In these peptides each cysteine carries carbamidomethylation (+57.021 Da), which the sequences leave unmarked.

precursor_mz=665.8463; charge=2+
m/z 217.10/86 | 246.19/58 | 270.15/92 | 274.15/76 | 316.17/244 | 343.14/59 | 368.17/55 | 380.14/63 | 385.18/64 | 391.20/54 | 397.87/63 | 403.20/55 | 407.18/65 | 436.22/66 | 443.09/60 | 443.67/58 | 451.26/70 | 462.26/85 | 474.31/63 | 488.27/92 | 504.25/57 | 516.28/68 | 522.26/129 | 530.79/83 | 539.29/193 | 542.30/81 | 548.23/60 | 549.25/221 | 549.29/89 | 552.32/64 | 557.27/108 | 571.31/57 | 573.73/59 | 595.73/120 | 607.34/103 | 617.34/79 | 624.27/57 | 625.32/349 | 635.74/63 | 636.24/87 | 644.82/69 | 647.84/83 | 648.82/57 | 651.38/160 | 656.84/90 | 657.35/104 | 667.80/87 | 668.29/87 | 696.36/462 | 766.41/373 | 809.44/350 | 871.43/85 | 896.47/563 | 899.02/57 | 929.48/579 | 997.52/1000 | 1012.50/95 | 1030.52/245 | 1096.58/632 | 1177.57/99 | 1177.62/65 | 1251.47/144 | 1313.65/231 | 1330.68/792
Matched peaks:
- 997.52: y9
- 1330.68: precursor
- 1096.58: y10
- 896.47: y8
- 696.36: y6
- 809.44: y7
- 625.32: y5
- 316.17: b3-H2O
- 522.26: b5
- 656.84: precursor-H2O++
- 380.14: int(SYE)
Top hit: FSVTSLASYEVK (high)
Modified residues: none
Elemental formula: C61H95N13O20
Error: -2.7 ppm
Explained intensity: 46%
Bonds covered: 6 of 11
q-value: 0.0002
Protein match: TonB-dependent receptor (CCNA_02910, A0A0H3CBS1)
Protein's organism: Caulobacter vibrioides
Observed mass: 1329.678 Da

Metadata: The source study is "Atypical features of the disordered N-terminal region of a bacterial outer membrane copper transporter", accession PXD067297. The analysed material came from Caulobacter vibrioides NA1000. Conditions of this sample: strain: NA1000; medium: PYE. The proteins underwent trypsin digestion. The mass spectrometer used for acquisition was timsTOF Pro.